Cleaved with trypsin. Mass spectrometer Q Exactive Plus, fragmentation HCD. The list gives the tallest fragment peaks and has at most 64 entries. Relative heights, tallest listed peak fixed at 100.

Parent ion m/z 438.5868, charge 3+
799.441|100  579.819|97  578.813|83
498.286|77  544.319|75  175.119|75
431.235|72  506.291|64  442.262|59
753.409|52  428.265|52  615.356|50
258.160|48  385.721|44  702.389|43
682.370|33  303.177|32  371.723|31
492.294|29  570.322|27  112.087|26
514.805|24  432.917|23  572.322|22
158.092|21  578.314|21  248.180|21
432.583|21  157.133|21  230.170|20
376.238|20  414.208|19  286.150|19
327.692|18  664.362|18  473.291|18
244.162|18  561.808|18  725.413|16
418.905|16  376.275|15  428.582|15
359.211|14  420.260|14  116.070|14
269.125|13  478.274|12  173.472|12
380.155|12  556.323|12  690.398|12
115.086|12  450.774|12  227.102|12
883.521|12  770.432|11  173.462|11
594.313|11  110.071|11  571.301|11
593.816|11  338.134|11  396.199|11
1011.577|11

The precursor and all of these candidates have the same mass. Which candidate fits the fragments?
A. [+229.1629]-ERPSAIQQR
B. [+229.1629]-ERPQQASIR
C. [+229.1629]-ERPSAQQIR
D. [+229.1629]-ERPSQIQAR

[+229.1629]-ERPSAIQQR (A). Matching the b and y ions to the spectrum gives 17 for A, 7 for B, 11 for C and 8 for D.

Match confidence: almost certain
Explained peaks:
112.09	imm R-NH3
158.09	y1-NH3
175.12	y1
230.17	cleaved tag
258.16	b2++
286.15	y2-NH3
303.18	y2
359.21	b1
385.72	b5++
414.21	y3-NH3
431.24	y3
432.58	precursor-H2O+++
432.92	precursor-H2O+++ iso1
442.26	b6++
478.27	y8++
498.29	b2-NH3
506.29	b7++
544.32	y4
561.81	b8-NH3++
570.32	b8++
615.36	y5
682.37	b4-NH3
702.39	y6
753.41	b5-NH3
770.43	b5
799.44	y7
883.52	b6
1011.58	b7